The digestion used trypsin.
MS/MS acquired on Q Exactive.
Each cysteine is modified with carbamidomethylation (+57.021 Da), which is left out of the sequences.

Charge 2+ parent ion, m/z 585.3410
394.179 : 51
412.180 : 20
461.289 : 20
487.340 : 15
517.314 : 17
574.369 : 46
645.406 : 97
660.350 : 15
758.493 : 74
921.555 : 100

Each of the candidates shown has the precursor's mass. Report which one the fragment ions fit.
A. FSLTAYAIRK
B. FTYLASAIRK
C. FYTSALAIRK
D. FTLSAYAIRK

B: FTYLASAIRK. A count of matched b and y ions gives 1 for A, 5 for B, 3 for C and 2 for D.

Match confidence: 0.99
Matched peaks: 394.18 is b_3-H2O+, 487.34 is y_4+, 574.37 is y_5+, 645.41 is y_6+, 758.49 is y_7+, 921.56 is y_8+